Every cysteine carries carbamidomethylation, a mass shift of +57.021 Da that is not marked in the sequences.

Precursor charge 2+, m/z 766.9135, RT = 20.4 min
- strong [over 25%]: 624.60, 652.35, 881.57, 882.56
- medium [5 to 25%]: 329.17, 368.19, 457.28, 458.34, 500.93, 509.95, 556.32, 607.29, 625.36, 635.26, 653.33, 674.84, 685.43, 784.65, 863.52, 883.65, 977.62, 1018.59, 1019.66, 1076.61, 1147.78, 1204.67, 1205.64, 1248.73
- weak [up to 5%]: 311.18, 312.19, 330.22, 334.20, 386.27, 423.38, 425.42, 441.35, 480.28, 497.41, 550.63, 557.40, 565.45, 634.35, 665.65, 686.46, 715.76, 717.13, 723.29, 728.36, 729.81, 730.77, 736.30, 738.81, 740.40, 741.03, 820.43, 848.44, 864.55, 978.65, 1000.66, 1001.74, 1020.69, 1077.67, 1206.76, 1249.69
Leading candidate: GQVTEHPVEVKPGR
Reliability: confident, 99%
Elemental formula: C66H109N21O21; Monoisotopic mass: 1531.8107 Da; Precursor mass error: +1.1 ppm; Share of listed intensity explained: 80%; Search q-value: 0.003; Protein match: Lipoprotein (MXAN_5683, Q1D0K2); Protein positions: 396-409; Termini: one end was not made by the enzyme; Residues whose order the peaks leave open: G1-Q2, P12-R14
Fragment annotation: 329.17 is y(3) +PGR, 457.28 is y(4) +K, 556.32 is y(5) +V, 685.43 is y(6) +E, 784.65 is y(7) +V, 881.57 is y(8) +P, 441.35 is y(8)++, 1018.59 is y(9) +H, 509.95 is y(9)++, 1147.78 is y(10) +E, 1248.73 is y(11) +T, 624.60 is y(11)++, 674.84 is y(12)++ +V, 386.27 is b(4), 652.35 is b(6) +EH, 848.44 is b(8) +PV, 977.62 is b(9) +E, 1076.61 is b(10) +V, 1204.67 is b(11) +K, 311.18 is y(3)-H2O, 863.52 is y(8)-H2O, 1000.66 is y(9)-H2O, 500.93 is y(9)-H2O++, 368.19 is b(4)-H2O, 497.41 is b(5)-H2O, 634.35 is b(6)-H2O, 635.26 is b(6)-NH3, 820.43 is a(8), 557.40 is y(5) isotope, 653.33 is b(6) isotope, 686.46 is y(6) isotope, 882.56 is y(8) isotope, 978.65 is b(9) isotope, 1019.66 is y(9) isotope, 1077.67 is b(10) isotope, 1249.69 is y(11) isotope

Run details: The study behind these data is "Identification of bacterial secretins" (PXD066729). Recorded for this sample: organism: Microcoleus autumnalis (Phormidium autumnale); material: cell envelope. Enzyme: trypsin. Spectra were recorded on LTQ Orbitrap Elite using CID fragmentation. MS2 resolution: low (0.5 m/z tolerance).